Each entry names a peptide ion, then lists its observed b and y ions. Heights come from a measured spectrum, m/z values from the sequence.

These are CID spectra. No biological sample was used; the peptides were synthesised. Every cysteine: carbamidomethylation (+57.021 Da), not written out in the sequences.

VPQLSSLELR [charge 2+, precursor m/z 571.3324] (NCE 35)
m/z 521.798: 100 <y9++>
m/z 704.394: 34 <y6>
m/z 817.478: 24 <y7>
m/z 945.536: 19 <y8>
m/z 288.203: 13 <y2>
m/z 617.362: 10 <y5>
m/z 854.462: 8 <b8>
m/z 438.271: 8 <b4>
m/z 417.246: 6 <y3>
m/z 530.330: 4 <y4>
m/z 473.272: 4 <y8++>
m/z 525.303: 4 <b5>
m/z 325.187: 3 <b3>
m/z 197.128: 3 <b2>
m/z 1042.589: 2 <y9>
m/z 967.546: 1 <b9>
m/z 175.119: 1 <y1>
m/z 725.419: 1 <b7>
m/z 352.701: 1 <y6++>
m/z 612.335: 1 <b6>
m/z 409.243: 1 <y7++>

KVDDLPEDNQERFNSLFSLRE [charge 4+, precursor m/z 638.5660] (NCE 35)
m/z 651.346: 100 <y5>
m/z 894.413: 74 <b15++>
m/z 950.955: 53 <b16++>
m/z 628.634: 41 <y15+++>
m/z 504.278: 39 <y4>
m/z 802.068: 35 <b20+++>
m/z 683.329: 17 <b17+++>
m/z 596.611: 16 <b15+++>
m/z 326.177: 15 <y5++>
m/z 850.897: 12 <b14++>
m/z 851.462: 12 <y7>
m/z 417.246: 10 <y3>
m/z 942.448: 10 <y15++>
m/z 712.340: 9 <b18+++>
m/z 699.362: 7 <y11++>
m/z 571.309: 6 <b5>
m/z 764.430: 5 <y6>
m/z 567.601: 5 <b14+++>
m/z 660.985: 4 <y16+++>
m/z 720.342: 3 <b12++>
m/z 577.770: 3 <b10++>
m/z 877.926: 3 <y14++>
m/z 585.620: 3 <y14+++>
m/z 382.719: 3 <y6++>
m/z 1024.490: 2 <b17++>
m/z 763.392: 2 <y12++>
m/z 668.361: 2 <b6>
m/z 793.876: 2 <b13++>
m/z 304.162: 2 <y2>
m/z 513.741: 2 <b9++>
m/z 797.404: 2 <b7>
m/z 820.413: 2 <y13++>
m/z 750.034: 1 <b19+++>
m/z 912.431: 1 <b8>
m/z 458.225: 1 <b4>
m/z 547.278: 1 <y13+++>
m/z 808.387: 1 <y20+++>
m/z 456.719: 1 <b8++>
m/z 252.642: 1 <y4++>
m/z 426.235: 1 <y7++>
m/z 698.680: 1 <y17+++>
m/z 399.206: 1 <b7++>
m/z 509.263: 1 <y12+++>
m/z 1026.474: 1 <b9>
m/z 634.306: 1 <b16+++>
m/z 483.256: 1 <y8++>
m/z 529.586: 1 <b13+++>
m/z 334.684: 1 <b6++>
m/z 556.790: 1 <y9++>
m/z 343.198: 1 <b3>
m/z 990.974: 1 <y16++>
m/z 1068.006: 1 <b18++>
m/z 642.291: 1 <b11++>
m/z 965.505: 1 <y8>
m/z 737.022: 1 <y18+++>
m/z 286.158: 1 <b5++>
m/z 466.577: 1 <y11+++>
m/z 775.365: 1 <y19+++>
m/z 1112.573: 1 <y9>
m/z 228.171: 1 <b2>
m/z 423.563: 1 <y10+++>
m/z 229.616: 1 <b4++>
m/z 1154.532: 1 <b10>
m/z 1202.598: 1 <b20++>
m/z 1268.675: 1 <y10>
m/z 1047.516: 1 <y17++>

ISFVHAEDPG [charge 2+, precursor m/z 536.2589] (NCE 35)
m/z 899.426: 100 <b8>
m/z 173.092: 31 <y2>
m/z 784.399: 26 <b7>
m/z 871.394: 25 <y8>
m/z 288.119: 16 <y3>
m/z 498.743: 14 <b9++>
m/z 958.427: 11 <y9>
m/z 625.258: 9 <y6>
m/z 584.319: 7 <b5>
m/z 724.326: 7 <y7>
m/z 201.123: 6 <b2>
m/z 436.201: 5 <y8++>
m/z 655.356: 4 <b6>
m/z 488.199: 4 <y5>
m/z 450.217: 3 <b8++>
m/z 447.260: 2 <b4>
m/z 479.717: 2 <y9++>
m/z 348.192: 1 <b3>
m/z 417.162: 1 <y4>
m/z 392.703: 1 <b7++>
m/z 328.182: 1 <b6++>
m/z 313.132: 1 <y6++>

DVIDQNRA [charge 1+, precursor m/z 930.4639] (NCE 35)
m/z 815.437: 100 <y7>
m/z 488.258: 70 <y4>
m/z 841.416: 16 <b7>
m/z 603.284: 4 <y5>
m/z 716.369: 3 <y6>
m/z 360.199: 2 <y3>
m/z 571.272: 1 <b5>
m/z 685.315: 1 <b6>
m/z 443.214: 1 <b4>
m/z 328.187: 1 <b3>

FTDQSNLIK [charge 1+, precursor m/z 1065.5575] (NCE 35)
m/z 702.414: 100 <y6>
m/z 806.368: 76 <b7>
m/z 919.452: 62 <b8>
m/z 817.441: 37 <y7>
m/z 574.356: 30 <y5>
m/z 487.324: 20 <y4>
m/z 492.209: 18 <b4>
m/z 693.284: 15 <b6>
m/z 579.241: 11 <b5>
m/z 918.489: 9 <y8>
m/z 373.281: 6 <y3>
m/z 364.150: 4 <b3>

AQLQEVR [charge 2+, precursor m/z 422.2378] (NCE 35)
m/z 644.373: 100 <y5>
m/z 200.103: 40 <b2>
m/z 531.289: 36 <y4>
m/z 313.187: 17 <b3>
m/z 403.230: 11 <y3>
m/z 386.719: 7 <y6++>
m/z 274.187: 5 <y2>
m/z 669.357: 5 <b6>
m/z 175.119: 4 <y1>
m/z 322.690: 4 <y5++>
m/z 441.246: 3 <b4>
m/z 570.288: 2 <b5>
m/z 266.148: 1 <y4++>
m/z 772.431: 1 <y6>

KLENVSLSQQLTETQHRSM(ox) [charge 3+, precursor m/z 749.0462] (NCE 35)
m/z 1059.018: 100 <y18++>
m/z 831.399: 95 <y14++>
m/z 1002.476: 88 <y17++>
m/z 937.955: 53 <y16++>
m/z 731.341: 45 <y12++>
m/z 1005.442: 42 <y8>
m/z 546.245: 33 <y4>
m/z 775.352: 25 <y6>
m/z 904.394: 25 <y7>
m/z 880.933: 24 <y15++>
m/z 584.340: 23 <b5>
m/z 674.304: 22 <y5>
m/z 997.027: 20 <b17++>
m/z 784.456: 18 <b7>
m/z 409.186: 17 <y3>
m/z 671.372: 15 <b6>
m/z 787.883: 14 <y13++>
m/z 918.976: 14 <b16++>
m/z 999.547: 13 <b9>
m/z 1127.605: 13 <b10>
m/z 564.306: 12 <b10++>
m/z 1118.526: 12 <y9>
m/z 559.767: 10 <y9++>
m/z 871.488: 10 <b8>
m/z 620.848: 9 <b11++>
m/z 1240.690: 9 <b11>
m/z 503.225: 9 <y8++>
m/z 371.229: 8 <b3>
m/z 786.417: 7 <b14++>
m/z 388.179: 6 <y6++>
m/z 623.796: 6 <y10++>
m/z 687.825: 5 <y11++>
m/z 1040.543: 5 <b18++>
m/z 1246.584: 5 <y10>
m/z 485.272: 5 <b4>
m/z 242.186: 4 <b2>
m/z 436.248: 4 <b8++>
m/z 735.894: 3 <b13++>
m/z 850.447: 3 <b15++>
m/z 1341.737: 3 <b12>
m/z 253.085: 3 <y2>
m/z 452.701: 2 <y7++>
m/z 1470.780: 2 <b13>
m/z 1461.675: 2 <y12>
m/z 336.190: 2 <b6++>
m/z 273.626: 1 <y4++>
m/z 1374.643: 1 <y11>
m/z 243.140: 1 <b4++>
m/z 292.674: 1 <b5++>